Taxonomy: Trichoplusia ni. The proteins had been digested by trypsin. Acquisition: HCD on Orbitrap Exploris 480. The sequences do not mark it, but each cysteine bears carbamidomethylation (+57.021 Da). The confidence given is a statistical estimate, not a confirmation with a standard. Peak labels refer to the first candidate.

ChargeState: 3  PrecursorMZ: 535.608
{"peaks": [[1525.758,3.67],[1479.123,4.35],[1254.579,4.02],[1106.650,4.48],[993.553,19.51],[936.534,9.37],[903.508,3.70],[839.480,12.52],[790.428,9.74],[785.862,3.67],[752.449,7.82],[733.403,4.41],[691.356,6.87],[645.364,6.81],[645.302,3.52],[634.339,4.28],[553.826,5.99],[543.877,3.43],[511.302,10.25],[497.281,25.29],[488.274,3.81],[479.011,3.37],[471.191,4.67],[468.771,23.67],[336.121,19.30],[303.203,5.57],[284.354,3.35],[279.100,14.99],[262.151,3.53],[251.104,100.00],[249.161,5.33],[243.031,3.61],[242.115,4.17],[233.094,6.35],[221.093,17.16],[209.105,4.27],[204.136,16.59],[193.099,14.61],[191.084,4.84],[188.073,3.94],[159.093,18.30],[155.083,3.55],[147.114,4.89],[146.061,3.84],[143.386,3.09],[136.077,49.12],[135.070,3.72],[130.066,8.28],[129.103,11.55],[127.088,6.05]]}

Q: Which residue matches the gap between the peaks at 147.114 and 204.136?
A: The spacing of 57.022 matches glycine (G), whose residue mass is 57.021.

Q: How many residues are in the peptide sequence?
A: Its length is 15 residues.

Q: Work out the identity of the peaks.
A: 127.088 -> internal GP-CO | 129.103 -> y1-H2O | 136.077 -> immonium Y | 147.114 -> y1 | 155.083 -> internal GP | 193.099 -> internal YG-CO | 204.136 -> y2 | 209.105 -> internal HA | 221.093 -> internal YG | 242.115 -> internal GPS | 251.104 -> a2 | 279.100 -> b2 | 303.203 -> y3 | 336.121 -> b3 | 468.771 -> y9 2+ | 488.274 -> y10-H2O 2+ | 497.281 -> y10 2+ | 511.302 -> y5 | 553.826 -> y11 2+ | 634.339 -> internal PSLQHA | 752.449 -> y7 | 839.480 -> y8 | 936.534 -> y9 | 993.553 -> y10 | 1106.650 -> y11

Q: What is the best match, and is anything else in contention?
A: DYGYLGPSLQHAVGK (99%)

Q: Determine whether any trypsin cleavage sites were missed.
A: Missed sites: 0.

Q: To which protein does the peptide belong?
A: Transcription initiation factor TFIID subunit 6 (LOC113492730, A0A7E5VCY3), residues 456 to 470.

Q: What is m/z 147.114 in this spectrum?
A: m/z 147.114 is labelled y1, which refers to the last residue (K), charge 1+.

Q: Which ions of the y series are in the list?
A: y1, y2, y3, y5, y7, y8, y9, y10 and y11.